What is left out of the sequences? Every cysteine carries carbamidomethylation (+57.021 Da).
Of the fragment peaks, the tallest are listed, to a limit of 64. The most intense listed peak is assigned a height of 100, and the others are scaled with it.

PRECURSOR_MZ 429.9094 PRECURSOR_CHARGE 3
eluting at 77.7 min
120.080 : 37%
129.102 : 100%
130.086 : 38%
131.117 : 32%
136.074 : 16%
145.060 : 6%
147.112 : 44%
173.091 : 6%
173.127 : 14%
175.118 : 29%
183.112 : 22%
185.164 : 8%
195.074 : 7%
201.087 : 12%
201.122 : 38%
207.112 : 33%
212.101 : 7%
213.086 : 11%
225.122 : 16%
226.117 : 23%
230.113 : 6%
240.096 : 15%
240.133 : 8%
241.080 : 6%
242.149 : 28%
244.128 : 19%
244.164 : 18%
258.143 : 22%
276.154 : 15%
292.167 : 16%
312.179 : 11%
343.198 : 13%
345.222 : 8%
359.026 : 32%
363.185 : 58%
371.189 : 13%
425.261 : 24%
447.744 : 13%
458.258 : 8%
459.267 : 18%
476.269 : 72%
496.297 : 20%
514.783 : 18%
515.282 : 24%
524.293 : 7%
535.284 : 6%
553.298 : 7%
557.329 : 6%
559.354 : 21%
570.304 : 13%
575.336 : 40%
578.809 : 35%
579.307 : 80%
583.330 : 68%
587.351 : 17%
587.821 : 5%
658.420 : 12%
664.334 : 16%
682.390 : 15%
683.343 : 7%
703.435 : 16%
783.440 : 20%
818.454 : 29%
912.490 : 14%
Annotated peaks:
129.102	y1-H2O+
130.086	y1-NH3+
147.112	y1+
173.091	y3-H2O++
225.122	b2-NH3+
242.149	b2+
258.143	y2-H2O+
276.154	y2+
343.198	a3+
363.185	y3+
371.189	b3+
458.258	y4-H2O+
459.267	y8++
476.269	y4+
514.783	y9-H2O++
578.809	y10-H2O++
579.307	y10-NH3++
587.821	y10++
Candidate: LQEELAKLSEK
Posterior probability: 0.99
Mods: none | Elemental formula: C56H98N14O20 | Monoisotopic mass: 1286.7082 Da | Intensity explained: 42% | Cleavages seen: 7 of 10 | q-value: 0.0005 | Neutral mass: 1286.706 Da | Order taken from the database: E4-K7

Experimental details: Organisms in this study: Homo sapiens and Mus musculus. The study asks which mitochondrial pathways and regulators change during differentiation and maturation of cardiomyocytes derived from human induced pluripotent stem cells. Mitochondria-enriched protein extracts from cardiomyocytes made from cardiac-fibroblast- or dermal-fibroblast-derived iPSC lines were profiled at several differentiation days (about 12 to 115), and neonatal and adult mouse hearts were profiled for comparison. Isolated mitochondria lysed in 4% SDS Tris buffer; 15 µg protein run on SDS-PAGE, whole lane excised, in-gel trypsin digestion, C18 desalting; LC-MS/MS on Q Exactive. Recorded for this sample: material: iPSC-derived cardiomyocytes; time: day 40 of differentiation; extract: mitochondria-enriched protein extract. The protease here was trypsin. Spectrometer: Q Exactive.